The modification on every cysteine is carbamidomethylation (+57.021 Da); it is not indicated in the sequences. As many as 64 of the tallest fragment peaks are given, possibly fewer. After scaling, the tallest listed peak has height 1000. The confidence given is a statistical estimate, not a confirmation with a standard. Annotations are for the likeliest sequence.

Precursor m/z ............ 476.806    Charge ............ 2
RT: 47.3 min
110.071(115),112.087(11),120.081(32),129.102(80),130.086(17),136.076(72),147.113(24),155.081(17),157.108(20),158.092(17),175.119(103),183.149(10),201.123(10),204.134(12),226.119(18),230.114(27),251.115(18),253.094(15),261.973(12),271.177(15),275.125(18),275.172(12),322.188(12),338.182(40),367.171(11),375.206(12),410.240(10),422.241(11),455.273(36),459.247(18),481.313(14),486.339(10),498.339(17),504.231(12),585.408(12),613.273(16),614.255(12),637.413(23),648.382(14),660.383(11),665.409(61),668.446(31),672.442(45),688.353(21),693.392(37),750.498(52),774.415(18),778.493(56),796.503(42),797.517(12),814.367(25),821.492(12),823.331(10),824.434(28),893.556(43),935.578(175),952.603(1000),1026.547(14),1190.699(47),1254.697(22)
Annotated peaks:
| m/z | ion |
|---|---|
| 175.119 | y1 |
| 498.339 | y4 |
| 668.446 | y6 |
| 796.503 | y7 |
| 455.273 | b4 |
| 665.409 | b6 |
| 778.493 | b7 |
| 157.108 | y1-18 |
| 158.092 | y1-17 |
| 271.177 | y2-17 |
| 481.313 | y4-17 |
| 648.382 | b6-17 |
| 637.413 | a6 |
| 750.498 | a7 |
| 952.603 | parent |
| 112.087 | imm R-17 |
Top hit: RQAVPLLR
Posterior probability: 85%
Cleavages seen: 5 of 7
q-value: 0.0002

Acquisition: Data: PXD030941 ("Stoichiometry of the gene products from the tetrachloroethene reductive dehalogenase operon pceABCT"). Proteins were proteolysed with trypsin. Instrument used: Orbitrap Exploris 480.